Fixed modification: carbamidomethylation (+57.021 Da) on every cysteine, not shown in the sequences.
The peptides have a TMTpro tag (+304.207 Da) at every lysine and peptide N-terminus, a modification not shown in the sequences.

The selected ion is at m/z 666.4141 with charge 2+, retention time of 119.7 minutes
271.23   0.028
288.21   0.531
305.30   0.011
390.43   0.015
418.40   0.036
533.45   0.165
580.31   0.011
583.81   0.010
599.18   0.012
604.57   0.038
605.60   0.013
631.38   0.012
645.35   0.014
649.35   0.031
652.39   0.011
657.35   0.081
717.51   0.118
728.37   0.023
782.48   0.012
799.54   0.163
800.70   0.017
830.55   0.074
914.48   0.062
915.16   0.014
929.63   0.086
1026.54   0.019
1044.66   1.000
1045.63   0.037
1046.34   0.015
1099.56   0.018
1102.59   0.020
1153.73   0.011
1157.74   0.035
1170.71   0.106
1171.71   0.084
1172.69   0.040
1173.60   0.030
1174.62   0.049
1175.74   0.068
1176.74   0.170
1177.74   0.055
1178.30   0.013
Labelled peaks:
y2-NH3+ 271.23
y2+ 288.21
b1+ 418.40
b2+ 533.45
b3+ 604.57
b3+ isotope 605.60
precursor-H2O++ 657.35
b4+ 717.51
y6+ 728.37
y7+ 799.54
y7+ isotope 800.70
b5+ 830.55
y8+ 914.48
b6+ 929.63
b7+ 1044.66
b7+ isotope 1045.63
b8+ 1157.74
Proposed peptide: LDAILVDLR [99%]
Calculated monoisotopic mass: 1330.8145 Da | Error: -0.6 ppm | Matched intensity: 75% | Backbone bonds with an ion: 8 of 8 | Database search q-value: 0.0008 | From protein: Beta-1,3-galactosyltransferase 6 (B3galt6, Q91Z92)

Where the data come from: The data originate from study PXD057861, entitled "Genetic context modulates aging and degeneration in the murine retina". Sample from Mus musculus. Recorded for this sample: material: retina; mixed conditions: nine mouse strains at 4, 12 and 18 months, both sexes, plus pooled carrier channel. Peptides were generated by digestion with trypsin. How were the spectra acquired? On Orbitrap Eclipse, using CID. Expect fragment mass errors of up to 0.5 m/z.